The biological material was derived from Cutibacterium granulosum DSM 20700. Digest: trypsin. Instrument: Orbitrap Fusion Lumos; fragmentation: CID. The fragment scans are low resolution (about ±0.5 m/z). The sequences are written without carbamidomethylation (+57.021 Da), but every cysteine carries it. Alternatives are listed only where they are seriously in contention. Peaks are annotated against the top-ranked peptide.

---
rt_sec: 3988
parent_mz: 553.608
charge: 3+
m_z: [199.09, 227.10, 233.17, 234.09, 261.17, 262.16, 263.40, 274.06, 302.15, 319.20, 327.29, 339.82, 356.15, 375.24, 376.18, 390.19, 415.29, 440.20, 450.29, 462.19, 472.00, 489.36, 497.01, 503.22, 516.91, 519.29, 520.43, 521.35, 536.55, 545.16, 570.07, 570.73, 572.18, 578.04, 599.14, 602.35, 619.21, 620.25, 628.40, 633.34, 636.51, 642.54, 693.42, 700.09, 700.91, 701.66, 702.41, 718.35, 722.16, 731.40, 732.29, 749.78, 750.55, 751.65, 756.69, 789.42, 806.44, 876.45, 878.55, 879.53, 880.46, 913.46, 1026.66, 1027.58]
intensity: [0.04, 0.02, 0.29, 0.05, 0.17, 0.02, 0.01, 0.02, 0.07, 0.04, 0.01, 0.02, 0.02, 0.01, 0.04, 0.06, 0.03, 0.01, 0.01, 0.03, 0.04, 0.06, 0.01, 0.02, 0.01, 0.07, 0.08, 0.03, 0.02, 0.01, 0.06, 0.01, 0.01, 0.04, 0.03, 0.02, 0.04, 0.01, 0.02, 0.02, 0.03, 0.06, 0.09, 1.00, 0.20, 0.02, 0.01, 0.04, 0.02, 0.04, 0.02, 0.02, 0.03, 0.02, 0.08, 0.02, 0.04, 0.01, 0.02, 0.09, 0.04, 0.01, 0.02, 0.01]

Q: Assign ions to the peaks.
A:
mz,ion
520.43,y8^2
578.04,y9^2 +D
642.54,y10^2 +E
700.09,y11^2 +D
756.69,y12^2 +L
261.17,b2 +FL
376.18,b3 +D
633.34,y10-H2O^2
233.17,a2

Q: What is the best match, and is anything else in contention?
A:
1. FLDEDVFDIDKFR - firm, 99%

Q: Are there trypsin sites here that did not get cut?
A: It contains 1, located after K11.

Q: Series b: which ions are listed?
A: b2 and b3.

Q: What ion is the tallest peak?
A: You are looking at y11^2 at m/z 700.09, which corresponds to the last 11 residues (DEDVFDIDKFR), charge 2+.